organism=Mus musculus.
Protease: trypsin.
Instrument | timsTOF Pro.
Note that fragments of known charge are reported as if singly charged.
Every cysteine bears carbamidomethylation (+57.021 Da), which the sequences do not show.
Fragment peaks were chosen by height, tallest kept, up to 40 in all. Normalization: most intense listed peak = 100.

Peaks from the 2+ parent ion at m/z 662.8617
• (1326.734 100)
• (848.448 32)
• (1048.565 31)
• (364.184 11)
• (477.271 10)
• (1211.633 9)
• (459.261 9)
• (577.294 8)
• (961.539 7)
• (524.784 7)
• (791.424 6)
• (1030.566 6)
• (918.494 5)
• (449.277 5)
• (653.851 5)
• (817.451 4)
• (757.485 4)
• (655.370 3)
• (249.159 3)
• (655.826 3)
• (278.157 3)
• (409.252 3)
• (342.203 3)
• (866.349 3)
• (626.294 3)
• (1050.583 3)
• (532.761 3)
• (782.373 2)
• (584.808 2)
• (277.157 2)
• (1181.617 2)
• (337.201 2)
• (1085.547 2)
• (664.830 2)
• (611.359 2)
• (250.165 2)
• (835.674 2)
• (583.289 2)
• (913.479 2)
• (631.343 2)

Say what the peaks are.
y(5)+ (577.294), y(6)+ +K[+86.0368] (791.424), y(7)+ +G (848.448), y(8)+ +L (961.539), y(9)+ +S (1048.565), y(9)++ (524.784), y(10)+ +Y (1211.633), b(2)+ +LY (277.157), b(3)+ +S (364.184), b(4)+ +L (477.271), b(4)-H2O+ (459.261), b(7)-H2O+ (817.451), a(2)+ (249.159), a(4)+ (449.277), precursor-H2O++ (653.851)

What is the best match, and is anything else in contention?
LYSLGK[+86.0368]SVESR, probability 90%

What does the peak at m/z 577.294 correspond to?
At m/z 577.294 the ion is y(5)+, which denotes the last 5 residues (SVESR), charge 1+.

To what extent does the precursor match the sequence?
The error is +4.1 ppm, given a calculated m/z of 662.8590.

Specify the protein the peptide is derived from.
Carboxypeptidase D (Cpd, O89001), residues 525 to 535.

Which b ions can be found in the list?
b2, b3 and b4.